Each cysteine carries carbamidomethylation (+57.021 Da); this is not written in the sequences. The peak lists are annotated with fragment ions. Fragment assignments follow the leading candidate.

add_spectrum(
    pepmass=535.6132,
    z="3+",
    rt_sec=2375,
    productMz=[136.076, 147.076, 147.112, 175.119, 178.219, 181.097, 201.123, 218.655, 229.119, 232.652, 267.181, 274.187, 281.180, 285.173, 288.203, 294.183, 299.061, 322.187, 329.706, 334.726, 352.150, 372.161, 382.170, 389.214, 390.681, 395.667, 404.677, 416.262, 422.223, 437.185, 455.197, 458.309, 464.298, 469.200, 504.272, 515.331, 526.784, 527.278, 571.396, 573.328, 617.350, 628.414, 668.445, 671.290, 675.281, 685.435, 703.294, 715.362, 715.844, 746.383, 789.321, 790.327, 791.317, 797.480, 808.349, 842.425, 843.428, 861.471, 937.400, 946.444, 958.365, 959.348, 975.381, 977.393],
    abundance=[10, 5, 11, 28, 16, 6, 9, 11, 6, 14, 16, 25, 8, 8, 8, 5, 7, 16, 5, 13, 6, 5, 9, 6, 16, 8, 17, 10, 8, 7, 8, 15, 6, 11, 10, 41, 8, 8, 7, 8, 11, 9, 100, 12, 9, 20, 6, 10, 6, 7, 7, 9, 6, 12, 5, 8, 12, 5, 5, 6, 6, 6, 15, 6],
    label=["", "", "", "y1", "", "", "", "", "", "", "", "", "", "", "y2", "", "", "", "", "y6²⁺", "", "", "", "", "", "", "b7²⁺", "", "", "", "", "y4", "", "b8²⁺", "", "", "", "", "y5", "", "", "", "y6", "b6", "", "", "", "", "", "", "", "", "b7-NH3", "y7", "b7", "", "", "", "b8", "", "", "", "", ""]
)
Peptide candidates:
1) FSHNGQHEPLGLLR | very strong
Formula: C71H109N23O20
Monoisotopic mass: 1603.8219 Da
Explained intensity: 33%
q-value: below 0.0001
From protein: B box and SPRY domain-containing protein (BSPRY, Q5W0U4)
Precursor neutral mass: 1603.818 Da
Residues whose order the peaks leave open: F1-Q6, G11-L12

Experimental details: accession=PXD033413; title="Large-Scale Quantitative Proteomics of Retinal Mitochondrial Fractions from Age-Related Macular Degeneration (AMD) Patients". The sample is from Homo sapiens. Recorded for this sample: material: retinal pigment epithelium, organelle-enriched fraction; clinical group: early AMD (Minnesota Grading System stage 2). Proteolytic enzyme: trypsin. Instrument of acquisition: Orbitrap Fusion Lumos.